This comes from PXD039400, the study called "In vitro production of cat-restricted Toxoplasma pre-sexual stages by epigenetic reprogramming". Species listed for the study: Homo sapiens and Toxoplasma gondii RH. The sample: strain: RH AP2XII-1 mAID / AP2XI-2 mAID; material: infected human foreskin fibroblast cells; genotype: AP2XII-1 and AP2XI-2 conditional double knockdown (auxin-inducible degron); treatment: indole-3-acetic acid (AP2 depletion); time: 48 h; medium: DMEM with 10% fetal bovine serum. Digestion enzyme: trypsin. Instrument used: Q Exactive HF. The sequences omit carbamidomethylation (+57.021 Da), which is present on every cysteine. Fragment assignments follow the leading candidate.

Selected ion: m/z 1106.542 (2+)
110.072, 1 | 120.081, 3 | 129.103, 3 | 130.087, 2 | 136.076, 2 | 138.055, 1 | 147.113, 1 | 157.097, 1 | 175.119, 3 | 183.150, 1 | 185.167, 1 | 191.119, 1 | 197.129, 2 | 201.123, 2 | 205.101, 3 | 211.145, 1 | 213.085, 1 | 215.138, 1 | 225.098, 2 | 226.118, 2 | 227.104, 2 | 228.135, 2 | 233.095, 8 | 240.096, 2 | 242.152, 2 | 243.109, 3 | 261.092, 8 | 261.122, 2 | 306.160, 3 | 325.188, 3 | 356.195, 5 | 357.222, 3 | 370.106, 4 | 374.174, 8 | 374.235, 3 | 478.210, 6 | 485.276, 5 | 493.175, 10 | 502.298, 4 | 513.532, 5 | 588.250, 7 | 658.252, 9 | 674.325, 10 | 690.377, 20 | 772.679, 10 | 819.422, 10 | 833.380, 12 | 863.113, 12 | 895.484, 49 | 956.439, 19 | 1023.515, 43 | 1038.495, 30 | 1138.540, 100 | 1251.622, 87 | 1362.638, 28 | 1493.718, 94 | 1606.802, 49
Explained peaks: 120.08 is F immonium, 129.10 is y1-H2O, 130.09 is y1-NH3, 147.11 is y1, 205.10 is a2, 228.14 is internal LN, 233.10 is b2, 242.15 is internal QL, 243.11 is internal NQ, 261.09 is internal ME, 356.20 is internal LNQ, 374.17 is internal MEL, 374.24 is y3, 485.28 is y4-NH3, 493.18 is b4, 502.30 is y4, 588.25 is b5-H2O, 690.38 is y6, 819.42 is y7, 833.38 is b7, 1023.52 is y9, 1138.54 is y10, 1251.62 is y11, 1362.64 is y12-NH3, 1493.72 is y13, 1606.80 is y14
Matches:
1) TMMELLNQLDGFESTQNIK (99%)
Formula: C94H154N24O33S2
Monoisotopic mass: 2211.0552 Da
Protein: 26S protease regulatory subunit 8, putative (BN1205_073480, B9PKJ6)
Location: 275-293
Species: Toxoplasma gondii
Neutral mass: 2211.069 Da